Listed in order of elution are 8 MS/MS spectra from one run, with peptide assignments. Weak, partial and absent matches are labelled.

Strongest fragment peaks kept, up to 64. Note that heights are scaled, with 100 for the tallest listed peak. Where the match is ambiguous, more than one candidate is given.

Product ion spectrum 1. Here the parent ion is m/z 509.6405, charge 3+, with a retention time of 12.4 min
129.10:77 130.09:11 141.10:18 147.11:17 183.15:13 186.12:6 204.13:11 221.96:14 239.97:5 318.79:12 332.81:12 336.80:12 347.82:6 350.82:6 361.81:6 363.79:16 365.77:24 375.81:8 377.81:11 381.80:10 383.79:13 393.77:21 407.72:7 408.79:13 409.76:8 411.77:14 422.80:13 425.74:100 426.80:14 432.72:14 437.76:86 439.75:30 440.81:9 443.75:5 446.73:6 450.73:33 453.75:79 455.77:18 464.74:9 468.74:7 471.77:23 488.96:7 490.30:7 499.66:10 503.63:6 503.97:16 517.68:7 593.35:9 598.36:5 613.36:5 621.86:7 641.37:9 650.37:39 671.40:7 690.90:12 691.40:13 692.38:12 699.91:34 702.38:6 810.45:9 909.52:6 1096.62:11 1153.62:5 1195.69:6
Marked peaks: y1-18 129.10 | y1-17 130.09 | y1 147.11 | y4 490.30 | precursor-18^3 503.63 | precursor-17^3 503.97 | y10^2 593.35 | y11-18^2 641.37 | y11^2 650.37 | b12^2 690.90 | y12-17^2 691.40 | y12^2 699.91 | y6 702.38 | b11 1195.69
Rank 1: KVNTLIRPDGTK[Carbamidomethyl]K
Est. probability: 70%
Measured neutral mass: 1525.900 Da

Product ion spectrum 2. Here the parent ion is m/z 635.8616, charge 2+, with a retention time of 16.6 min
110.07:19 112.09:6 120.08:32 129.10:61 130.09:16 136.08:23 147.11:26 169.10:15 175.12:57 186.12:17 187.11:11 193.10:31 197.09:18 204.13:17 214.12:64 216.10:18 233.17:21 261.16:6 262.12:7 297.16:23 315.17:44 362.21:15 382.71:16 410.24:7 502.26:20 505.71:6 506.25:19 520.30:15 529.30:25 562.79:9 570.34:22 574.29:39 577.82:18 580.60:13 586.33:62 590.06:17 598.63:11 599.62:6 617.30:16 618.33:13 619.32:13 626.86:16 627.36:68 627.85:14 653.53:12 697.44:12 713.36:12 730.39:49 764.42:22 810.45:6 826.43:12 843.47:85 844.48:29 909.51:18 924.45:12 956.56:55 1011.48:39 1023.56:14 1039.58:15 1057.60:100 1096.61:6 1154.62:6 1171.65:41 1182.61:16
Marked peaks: no assignments
Rank 1: unassigned
Measured neutral mass: 1269.709 Da

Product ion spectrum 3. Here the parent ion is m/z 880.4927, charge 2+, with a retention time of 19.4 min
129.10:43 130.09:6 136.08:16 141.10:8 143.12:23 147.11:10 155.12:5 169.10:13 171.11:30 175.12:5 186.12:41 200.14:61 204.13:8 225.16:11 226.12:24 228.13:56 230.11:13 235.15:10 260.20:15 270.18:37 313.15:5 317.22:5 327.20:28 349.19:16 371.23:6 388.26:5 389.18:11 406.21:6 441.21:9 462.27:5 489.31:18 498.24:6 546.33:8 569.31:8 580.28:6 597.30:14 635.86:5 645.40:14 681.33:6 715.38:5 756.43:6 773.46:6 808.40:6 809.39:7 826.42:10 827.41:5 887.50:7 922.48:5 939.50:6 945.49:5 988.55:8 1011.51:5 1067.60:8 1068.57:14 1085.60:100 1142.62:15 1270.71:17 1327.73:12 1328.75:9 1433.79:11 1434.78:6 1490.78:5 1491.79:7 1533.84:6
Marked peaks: y1-18 129.10 | y1-17 130.09 | Imm-Y 136.08 | y1 147.11 | int(GK) 186.12 | a2 200.14 | b2 228.13 | int(TQ) 230.11 | y2 260.20 | int(PTN) 313.15 | b3 327.20 | int(YGK) 349.19 | y3-17 371.23 | y3 388.26 | int(PTNQ) 441.21 | y4 489.31 | int(PTNQGV) 597.30 | y12^2 635.86 | y6 645.40 | y7-17 756.43 | y7 773.46 | y8 887.50 | y9 988.55 | y10-18 1067.60 | y10-17 1068.57 | y10 1085.60 | y12 1270.71 | y13 1433.79
Rank 1: [Carbamidomethyl]-GIVYGKPTNQGVTQLK
Est. probability: 50%
Other contenders: GIVYGK[Carbamidomethyl]PTNQGVTQLK, probability 20%
Measured neutral mass: 1758.971 Da

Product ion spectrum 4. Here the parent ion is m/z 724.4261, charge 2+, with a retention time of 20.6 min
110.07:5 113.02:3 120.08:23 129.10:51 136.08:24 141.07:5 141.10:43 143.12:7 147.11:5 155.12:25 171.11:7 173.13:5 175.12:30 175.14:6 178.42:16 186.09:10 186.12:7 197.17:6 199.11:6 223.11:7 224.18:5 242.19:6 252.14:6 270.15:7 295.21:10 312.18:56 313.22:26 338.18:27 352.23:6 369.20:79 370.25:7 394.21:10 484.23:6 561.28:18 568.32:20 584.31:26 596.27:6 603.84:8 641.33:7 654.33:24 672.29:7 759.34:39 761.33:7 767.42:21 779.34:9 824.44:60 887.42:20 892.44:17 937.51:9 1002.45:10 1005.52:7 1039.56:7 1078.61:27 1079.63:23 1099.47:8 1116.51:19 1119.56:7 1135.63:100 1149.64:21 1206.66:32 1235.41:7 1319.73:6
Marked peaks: Imm-H 110.07 | int(IG-28) 143.12 | int(IG) 171.11 | y1 175.12 | int(PT) 199.11 | b2-18 224.18 | b2 242.19 | int(APT-18) 252.14 | int(APT) 270.15 | b3-18 295.21 | b3 313.22 | y2 369.20 | y3 484.23 | y10^2 568.32 | y11^2 603.84 | y5 654.33 | y6 767.42 | y7 824.44 | y8 937.51 | b11 1079.63 | y10 1135.63 | y11 1206.66 | y12 1319.73
Rank 1: KLAPTIGIAVDH[Carbamidomethyl]R
Est. probability: 40%
Other contenders: KLAPTIGIAVD[Carbamidomethyl]HR, probability 35%
Measured neutral mass: 1446.838 Da

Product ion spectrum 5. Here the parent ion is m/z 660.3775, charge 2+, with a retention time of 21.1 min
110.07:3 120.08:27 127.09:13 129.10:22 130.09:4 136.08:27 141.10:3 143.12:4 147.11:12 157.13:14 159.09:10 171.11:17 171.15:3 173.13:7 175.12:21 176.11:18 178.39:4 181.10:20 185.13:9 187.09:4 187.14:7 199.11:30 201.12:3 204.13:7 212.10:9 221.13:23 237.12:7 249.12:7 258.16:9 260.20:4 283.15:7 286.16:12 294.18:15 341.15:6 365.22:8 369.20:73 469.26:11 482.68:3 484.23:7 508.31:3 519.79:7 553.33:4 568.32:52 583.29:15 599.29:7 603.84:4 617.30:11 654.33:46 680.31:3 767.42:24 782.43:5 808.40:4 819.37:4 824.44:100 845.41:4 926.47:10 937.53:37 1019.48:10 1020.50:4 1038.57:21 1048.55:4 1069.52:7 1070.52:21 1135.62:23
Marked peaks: Imm-H 110.07 | int(IG-28) 143.12 | a2 157.13 | int(IG) 171.11 | y1 175.12 | int(PT-18) 181.10 | b2 185.13 | int(PT) 199.11 | b4-18 365.22 | y2 369.20 | y8^2 469.26 | y3 484.23 | y9^2 519.79 | b6 553.33 | y10^2 568.32 | y4 583.29 | y11^2 603.84 | y5 654.33 | y6 767.42 | y7 824.44 | y8 937.53 | y9 1038.57 | y10 1135.62
Rank 1: LAPTIGIAVDH[Carbamidomethyl]R
Est. probability: 90%
Molecular formula: C58H98N18O17 | Measured neutral mass: 1318.740 Da

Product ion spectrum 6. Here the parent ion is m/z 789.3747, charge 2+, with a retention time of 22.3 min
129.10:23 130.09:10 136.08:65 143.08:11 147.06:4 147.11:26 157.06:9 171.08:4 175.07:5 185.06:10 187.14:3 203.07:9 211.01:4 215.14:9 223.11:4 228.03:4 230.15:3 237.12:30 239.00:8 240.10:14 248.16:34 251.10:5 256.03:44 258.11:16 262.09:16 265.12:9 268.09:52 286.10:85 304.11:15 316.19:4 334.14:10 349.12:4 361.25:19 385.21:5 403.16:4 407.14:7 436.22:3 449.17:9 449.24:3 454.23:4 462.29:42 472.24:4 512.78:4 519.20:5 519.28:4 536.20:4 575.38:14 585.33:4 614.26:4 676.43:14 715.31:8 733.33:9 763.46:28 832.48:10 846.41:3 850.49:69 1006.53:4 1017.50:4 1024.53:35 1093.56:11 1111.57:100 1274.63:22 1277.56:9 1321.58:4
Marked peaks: y1-18 129.10 | y1-17 130.09 | Imm-Y 136.08 | y1 147.11 | a2 175.07 | b2-18 185.06 | int(TL-28) 187.14 | b2 203.07 | int(TL) 215.14 | int(YS-28) 223.11 | y2-18 230.15 | int(TY-28) 237.12 | y2 248.16 | int(YS) 251.10 | int(TY) 265.12 | b3-18 286.10 | b3 304.11 | y3 361.25 | b4-18 449.17 | y9^2 512.78 | b5-18 536.20 | y9-18 1006.53 | y9 1024.53 | y10-18 1093.56 | y10 1111.57 | y11 1274.63
Rank 1: DSTYSM[Carbamidomethyl]SSTLSLTK
Est. probability: 70%
Measured neutral mass: 1576.735 Da

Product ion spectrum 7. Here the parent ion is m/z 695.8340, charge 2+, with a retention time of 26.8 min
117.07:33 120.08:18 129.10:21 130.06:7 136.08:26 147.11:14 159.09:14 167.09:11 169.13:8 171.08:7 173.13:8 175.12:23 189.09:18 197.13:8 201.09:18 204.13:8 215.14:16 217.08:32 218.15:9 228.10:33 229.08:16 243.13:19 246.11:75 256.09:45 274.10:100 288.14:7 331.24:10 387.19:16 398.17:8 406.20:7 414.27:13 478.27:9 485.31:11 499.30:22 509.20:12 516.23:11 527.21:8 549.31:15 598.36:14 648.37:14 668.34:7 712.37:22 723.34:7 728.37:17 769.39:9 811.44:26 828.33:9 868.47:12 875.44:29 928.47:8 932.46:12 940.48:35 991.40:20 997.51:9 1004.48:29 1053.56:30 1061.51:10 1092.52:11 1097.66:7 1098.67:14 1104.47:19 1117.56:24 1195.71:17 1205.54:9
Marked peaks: a1 117.07 | y1-18 129.10 | Imm-Y 136.08 | y1 147.11 | int(EI-28) 215.14 | y2 218.15 | int(EI) 243.13 | a2 246.11 | b2-18 256.09 | b2 274.10 | y3 331.24 | b3 387.19 | int(YYA) 398.17 | int(IEY) 406.20 | y4-64 414.27 | y4 478.27 | y5-64 485.31 | b4 516.23 | int(EYYA) 527.21 | y5 549.31 | y6-64 648.37 | y6 712.37 | y7 875.44 | y8-64 940.48 | y8 1004.48 | y9-64 1053.56 | y9 1117.56
Rank 1: [Carbamidomethyl]-SEIEYYAM[Oxidation]LAK
Est. probability: 55%
Other contenders: SE[Carbamidomethyl]IEYYAM[Oxidation]LAK, probability 15%
Measured neutral mass: 1389.653 Da

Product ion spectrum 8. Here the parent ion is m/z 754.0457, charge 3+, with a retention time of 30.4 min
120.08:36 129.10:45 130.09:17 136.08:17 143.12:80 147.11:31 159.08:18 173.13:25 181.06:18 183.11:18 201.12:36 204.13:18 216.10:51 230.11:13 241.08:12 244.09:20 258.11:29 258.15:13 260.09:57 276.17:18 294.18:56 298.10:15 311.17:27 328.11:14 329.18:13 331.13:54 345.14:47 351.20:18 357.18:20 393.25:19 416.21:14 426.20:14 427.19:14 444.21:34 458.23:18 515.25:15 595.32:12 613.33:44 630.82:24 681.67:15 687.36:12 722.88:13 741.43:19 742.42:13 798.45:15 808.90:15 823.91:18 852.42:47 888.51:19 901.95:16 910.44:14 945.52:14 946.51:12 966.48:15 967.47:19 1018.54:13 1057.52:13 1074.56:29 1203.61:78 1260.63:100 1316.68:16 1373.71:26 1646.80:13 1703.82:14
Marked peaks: Imm-F 120.08 | y1-18 129.10 | y1-17 130.09 | Imm-Y 136.08 | y1 147.11 | a2 173.13 | b2-18 183.11 | b2 201.12 | int(SQ) 216.10 | int(QE-28) 230.11 | int(GDA) 244.09 | int(QE) 258.11 | int(SGD) 260.09 | y2-18 276.17 | y2 294.18 | b3-18 311.17 | b3 329.18 | int(SGDA) 331.13 | int(SQE) 345.14 | int(QEV) 357.18 | y3 393.25 | int(SQEV) 444.21 | b4 458.23 | y5 613.33 | y10^2 630.82 | y11^2 687.36 | y12^2 722.88 | y6 798.45 | y14^2 808.90 | y15^2 852.42 | y16^2 901.95 | y7 945.52 | y17^2 966.48 | b11 1057.52 | y8 1074.56 | y9 1203.61 | y10 1260.63 | y11 1373.71 | y15 1703.82
Rank 1: ISQEVSGDALGEEFK[Carbamidomethyl]GYVFK
Est. probability: 40%
Other contenders: ISQEVSGDALGEE[Carbamidomethyl]FKGYVFK, probability 15%; LSQEVSGDALGEE[Carbamidomethyl]FKGYVFK, probability 15%
Measured neutral mass: 2259.115 Da

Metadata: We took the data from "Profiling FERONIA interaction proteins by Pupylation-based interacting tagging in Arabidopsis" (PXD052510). The sample originates from Arabidopsis thaliana. The protease used was trypsin. MS instrument: Orbitrap Fusion Lumos | fragmentation: HCD.